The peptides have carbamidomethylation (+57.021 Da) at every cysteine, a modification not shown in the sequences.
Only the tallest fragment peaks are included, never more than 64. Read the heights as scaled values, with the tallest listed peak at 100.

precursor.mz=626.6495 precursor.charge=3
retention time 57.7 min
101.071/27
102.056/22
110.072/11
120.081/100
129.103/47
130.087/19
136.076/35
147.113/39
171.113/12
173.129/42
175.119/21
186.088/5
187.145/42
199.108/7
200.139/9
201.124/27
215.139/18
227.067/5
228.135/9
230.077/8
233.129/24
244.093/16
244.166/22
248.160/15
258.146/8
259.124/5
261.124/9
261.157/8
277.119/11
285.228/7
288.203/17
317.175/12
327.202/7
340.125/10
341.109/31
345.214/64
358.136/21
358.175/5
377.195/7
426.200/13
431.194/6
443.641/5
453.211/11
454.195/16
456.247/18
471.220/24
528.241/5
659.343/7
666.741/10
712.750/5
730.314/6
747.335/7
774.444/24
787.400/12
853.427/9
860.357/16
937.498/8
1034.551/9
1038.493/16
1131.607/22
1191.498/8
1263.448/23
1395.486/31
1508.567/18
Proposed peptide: QDNLFEPPYSTLQPTK (prob. 99%)
Mods: none
Formula: C85H128N20O28
Calculated mass: 1876.9207 Da
Error: +3.2 ppm
Intensity explained: 66%
Bonds covered: 10 of 15
Source protein: ArgE/DapE family peptidase (HMPREF9195_02074, A0AA87TE75)
Position in protein: 250-265
Observed mass: 1876.927 Da
Order not fixed by the main ion series: Q1-D2, F5-E6, S10-Q13
Assigned peaks:
101.071/27 = a1
102.056/22 = immonium E
110.072/11 = ?
120.081/100 = immonium F
129.103/47 = y1-H2O
130.087/19 = y1-NH3
136.076/35 = immonium Y
147.113/39 = y1
171.113/12 = int. PT-CO
173.129/42 = ?
175.119/21 = ?
186.088/5 = ?
187.145/42 = int. TL-CO
199.108/7 = int. PT
200.139/9 = ?
201.124/27 = ?
215.139/18 = int. TL
227.067/5 = b2-NH3
228.135/9 = y4-H2O++
230.077/8 = int. DN
233.129/24 = int. PY-CO
244.093/16 = b2
244.166/22 = ?
248.160/15 = y2
258.146/8 = ?
259.124/5 = ?
261.124/9 = int. PY
261.157/8 = ?
277.119/11 = int. FE
285.228/7 = ?
288.203/17 = ?
317.175/12 = ?
327.202/7 = y3-H2O
340.125/10 = b3-H2O
341.109/31 = b3-NH3
345.214/64 = y3
358.136/21 = b3
358.175/5 = int. PPY
377.195/7 = ?
426.200/13 = ?
431.194/6 = ?
443.641/5 = ?
453.211/11 = b4-H2O
454.195/16 = b4-NH3
456.247/18 = y4-NH3
471.220/24 = b4
528.241/5 = ?
659.343/7 = int. PPYSTL
666.741/10 = ?
712.750/5 = ?
730.314/6 = ?
747.335/7 = b6
774.444/24 = y7
787.400/12 = ?
853.427/9 = ?
860.357/16 = ?
937.498/8 = y8
1034.551/9 = y9
1038.493/16 = ?
1131.607/22 = y10
1191.498/8 = ?
1263.448/23 = ?
1395.486/31 = ?
1508.567/18 = ?

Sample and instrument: Recorded for this sample: material: cell pellet. Proteolysis: trypsin. The peptides were measured on Q Exactive.